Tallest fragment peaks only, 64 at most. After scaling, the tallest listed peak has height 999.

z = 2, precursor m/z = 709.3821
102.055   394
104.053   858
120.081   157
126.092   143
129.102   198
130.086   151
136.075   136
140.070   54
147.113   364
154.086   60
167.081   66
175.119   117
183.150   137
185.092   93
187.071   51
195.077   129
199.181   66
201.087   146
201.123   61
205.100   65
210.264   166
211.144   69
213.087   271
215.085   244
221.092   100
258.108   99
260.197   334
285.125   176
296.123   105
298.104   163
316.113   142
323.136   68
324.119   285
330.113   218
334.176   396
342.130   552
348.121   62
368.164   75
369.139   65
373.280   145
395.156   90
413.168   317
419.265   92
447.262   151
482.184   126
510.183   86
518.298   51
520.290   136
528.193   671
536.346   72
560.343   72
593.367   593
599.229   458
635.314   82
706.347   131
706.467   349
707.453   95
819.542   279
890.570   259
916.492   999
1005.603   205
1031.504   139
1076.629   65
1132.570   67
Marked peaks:
immonium E 102.055
y1-H2O+ 129.102
y1-NH3+ 130.086
immonium Y 136.075
y1+ 147.113
a2+ 185.092
internal-AD 187.071
b2-H2O+ 195.077
internal-EA 201.087
b2+ 213.087
internal-GY 221.092
internal-ADA 258.108
y2+ 260.197
internal-EAD-H2O 298.104
internal-EAD 316.113
b3-H2O+ 324.119
internal-IGY 334.176
b3+ 342.130
y3+ 373.280
b4-H2O+ 395.156
b4+ 413.168
internal-IIGY 447.262
b5-H2O+ 510.183
b5+ 528.193
y4+ 536.346
y5+ 593.367
b6+ 599.229
y7+ 819.542
y8+ 890.570
y9+ 1005.603
y10+ 1076.629
Likeliest peptide: (-17.03)-QTEADAIIGYLLK (high, 99%)
PTMs: cyclisation to pyroglutamate on the N-terminus; Calculated mass: 1416.7500 Da; Explained intensity: 58%; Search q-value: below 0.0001; Species: Bacillus subtilis; Neutral mass: 1416.750 Da; Residues whose order the peaks leave open: Q1-T2

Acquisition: The specimen is from Bacillus subtilis subsp. subtilis str. 168. Recorded for this sample: strain: 168. The digest was prepared with trypsin. MS used: Q Exactive.